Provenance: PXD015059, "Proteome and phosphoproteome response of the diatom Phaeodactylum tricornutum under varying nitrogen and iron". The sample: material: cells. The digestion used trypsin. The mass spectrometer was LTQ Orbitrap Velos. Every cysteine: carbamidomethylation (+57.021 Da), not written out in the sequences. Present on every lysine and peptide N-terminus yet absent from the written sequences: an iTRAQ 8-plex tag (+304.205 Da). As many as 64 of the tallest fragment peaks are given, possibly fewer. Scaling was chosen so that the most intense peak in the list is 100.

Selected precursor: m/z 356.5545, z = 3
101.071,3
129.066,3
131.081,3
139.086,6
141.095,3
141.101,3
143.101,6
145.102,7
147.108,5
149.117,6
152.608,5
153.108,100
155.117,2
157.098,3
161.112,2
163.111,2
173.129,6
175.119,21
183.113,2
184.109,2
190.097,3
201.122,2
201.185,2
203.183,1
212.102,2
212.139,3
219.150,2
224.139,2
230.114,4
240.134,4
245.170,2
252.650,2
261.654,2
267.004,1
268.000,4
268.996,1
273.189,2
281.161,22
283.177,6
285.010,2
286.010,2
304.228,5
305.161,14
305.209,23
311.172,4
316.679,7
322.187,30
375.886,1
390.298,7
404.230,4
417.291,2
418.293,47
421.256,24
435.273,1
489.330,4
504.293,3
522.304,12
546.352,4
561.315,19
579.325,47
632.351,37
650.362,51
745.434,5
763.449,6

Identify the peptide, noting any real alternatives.
1) IAGTVFR [very high, 99%]

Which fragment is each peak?
101.071 = internal-AG-CO; 129.066 = internal-AG; 173.129 = internal-TV-CO; 175.119 = y1; 183.113 = internal-TV-H2O; 201.122 = internal-TV; 212.102 = internal-AGT-H2O; 230.114 = internal-AGT; 252.650 = y4-H2O²⁺; 261.654 = y4²⁺; 281.161 = y5-H2O²⁺; 305.161 = y2-NH3; 316.679 = y6-H2O²⁺; 322.187 = y2; 390.298 = a1; 404.230 = y3-NH3; 418.293 = b1; 421.256 = y3; 489.330 = b2; 504.293 = y4-H2O; 522.304 = y4; 546.352 = b3; 561.315 = y5-H2O; 579.325 = y5; 632.351 = y6-H2O; 650.362 = y6

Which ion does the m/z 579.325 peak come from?
Peak at m/z 579.325, assigned y5: the last 5 residues (GTVFR), charge 1+.

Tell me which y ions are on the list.
y1, y2, y3, y4, y5 and y6.

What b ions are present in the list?
b1, b2 and b3.

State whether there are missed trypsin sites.
No.